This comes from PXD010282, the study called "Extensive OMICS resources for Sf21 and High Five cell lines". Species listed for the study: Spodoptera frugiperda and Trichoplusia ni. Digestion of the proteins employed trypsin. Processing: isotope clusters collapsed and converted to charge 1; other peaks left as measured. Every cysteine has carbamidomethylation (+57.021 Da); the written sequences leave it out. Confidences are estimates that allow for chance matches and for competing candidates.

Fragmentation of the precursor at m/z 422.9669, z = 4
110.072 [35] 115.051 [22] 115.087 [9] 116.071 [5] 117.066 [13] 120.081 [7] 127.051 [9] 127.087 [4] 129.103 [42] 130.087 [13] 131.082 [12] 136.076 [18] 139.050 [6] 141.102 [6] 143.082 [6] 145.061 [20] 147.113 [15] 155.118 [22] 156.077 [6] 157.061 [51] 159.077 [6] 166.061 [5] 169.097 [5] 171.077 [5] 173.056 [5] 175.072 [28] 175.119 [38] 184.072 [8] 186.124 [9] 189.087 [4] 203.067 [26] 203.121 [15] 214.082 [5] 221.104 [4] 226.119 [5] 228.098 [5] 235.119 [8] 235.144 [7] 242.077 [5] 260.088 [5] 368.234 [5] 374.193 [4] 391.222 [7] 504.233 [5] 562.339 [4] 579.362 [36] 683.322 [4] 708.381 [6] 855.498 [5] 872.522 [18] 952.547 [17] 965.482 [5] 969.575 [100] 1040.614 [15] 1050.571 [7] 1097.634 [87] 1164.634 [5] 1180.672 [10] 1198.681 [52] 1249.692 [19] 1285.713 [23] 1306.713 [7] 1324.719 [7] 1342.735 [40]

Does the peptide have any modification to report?
No.

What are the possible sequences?
1) SDGSGSTGAPHRPPPIR, 99%

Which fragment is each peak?
175.12  y1
579.36  y5
368.23  y6 2+
872.52  y7
969.58  y8
1040.61  y9
1097.63  y10
1198.68  y11
1285.71  y12
1342.74  y13
203.07  b2
260.09  b3
562.34  y5-NH3
855.50  y7-NH3
952.55  y8-NH3
1180.67  y11-H2O
1324.72  y13-H2O
242.08  b3-H2O
175.07  a2
117.07  int. GS-CO
127.05  int. GS-H2O
131.08  int. TG-CO
141.10  int. AP-CO
145.06  int. GS
159.08  int. TG
169.10  int. AP
171.08  int. ST-H2O
173.06  int. DG
189.09  int. ST
226.12  int. GAP
235.12  int. PH
391.22  int. PHR
110.07  Imm-H

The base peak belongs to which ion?
That peak, m/z 969.575, is y8: the last 8 residues (PHRPPPIR), charge 1+.

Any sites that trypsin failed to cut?
No.